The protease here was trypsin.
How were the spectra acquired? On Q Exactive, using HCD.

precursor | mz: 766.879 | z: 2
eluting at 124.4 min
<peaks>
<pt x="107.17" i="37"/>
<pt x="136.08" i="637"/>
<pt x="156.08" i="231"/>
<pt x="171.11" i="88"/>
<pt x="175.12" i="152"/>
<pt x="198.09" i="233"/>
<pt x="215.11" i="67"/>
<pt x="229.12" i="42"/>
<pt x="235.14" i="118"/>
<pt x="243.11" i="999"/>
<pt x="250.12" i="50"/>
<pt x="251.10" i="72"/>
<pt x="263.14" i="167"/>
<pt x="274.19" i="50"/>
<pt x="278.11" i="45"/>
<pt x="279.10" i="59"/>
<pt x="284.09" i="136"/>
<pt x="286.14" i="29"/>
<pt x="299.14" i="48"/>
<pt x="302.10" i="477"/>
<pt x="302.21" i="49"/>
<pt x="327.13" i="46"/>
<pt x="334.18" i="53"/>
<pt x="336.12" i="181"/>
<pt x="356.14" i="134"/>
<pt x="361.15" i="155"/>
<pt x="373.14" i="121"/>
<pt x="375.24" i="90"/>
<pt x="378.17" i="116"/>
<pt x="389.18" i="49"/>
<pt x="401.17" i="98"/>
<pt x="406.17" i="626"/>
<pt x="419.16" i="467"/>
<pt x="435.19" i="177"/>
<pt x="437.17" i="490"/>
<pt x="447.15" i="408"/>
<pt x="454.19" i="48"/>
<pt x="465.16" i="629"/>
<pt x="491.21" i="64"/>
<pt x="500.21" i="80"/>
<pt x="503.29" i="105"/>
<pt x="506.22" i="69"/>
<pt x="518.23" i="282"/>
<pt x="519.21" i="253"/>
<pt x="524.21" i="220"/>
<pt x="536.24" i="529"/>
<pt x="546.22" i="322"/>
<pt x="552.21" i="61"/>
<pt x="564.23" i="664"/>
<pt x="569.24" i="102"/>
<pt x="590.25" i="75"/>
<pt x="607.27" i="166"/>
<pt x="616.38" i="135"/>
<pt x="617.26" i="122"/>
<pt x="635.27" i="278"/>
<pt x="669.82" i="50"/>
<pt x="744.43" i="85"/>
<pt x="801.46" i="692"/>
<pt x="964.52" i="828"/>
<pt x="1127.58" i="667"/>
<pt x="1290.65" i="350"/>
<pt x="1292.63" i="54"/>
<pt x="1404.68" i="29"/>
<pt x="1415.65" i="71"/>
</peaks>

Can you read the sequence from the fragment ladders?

Neutral precursor mass: 1531.743 Da, from m/z 766.879 at charge 2+.

Start at 19.018 (water plus a proton) and follow the y series from the C-terminus:
y1 175.12: +156.10 = R
y2 274.19: +99.07 = V
y3 375.24: +101.05 = T
y4 503.29: +128.05 = Q
y5 616.38: +113.09 = L/I
y6 744.43: +128.05 = Q
y7 801.46: +57.03 = G
y8 964.52: +163.06 = Y
y9 1127.58: +163.06 = Y
y10 1290.65: +163.07 = Y
y11 1404.68: +114.03 = N
From the end of the y ladder to the whole peptide (MH+): 128.07 = A with the terminal +57.02

For the b series, read from the N-terminus and start from a proton (1.007):
b2 243.11: +242.10 = a gap (could be N + Q, in either order)
b3 406.17: +163.06 = Y
b4 569.24: +163.07 = Y

Matched peptide: (cam)-ANYYYGQLQTVR. Calculated mass: 1531.742 Da. Caveat: nothing in these steps tells L from I.

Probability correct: 0.85
Labelled peaks:
| m/z | ion |
|---|---|
| 136.08 | immonium Y |
| 175.12 | y1 |
| 215.11 | a2 |
| 243.11 | b2 |
| 250.12 | internal-NY-28 |
| 274.19 | y2 |
| 278.11 | internal-NY |
| 299.14 | internal-YY-28 |
| 327.13 | internal-YY |
| 375.24 | y3 |
| 406.17 | b3 |
| 503.29 | y4 |
| 552.21 | b4-17 |
| 569.24 | b4 |
| 616.38 | y5 |
| 744.43 | y6 |
| 801.46 | y7 |
| 964.52 | y8 |
| 1127.58 | y9 |
| 1290.65 | y10 |
| 1404.68 | y11 |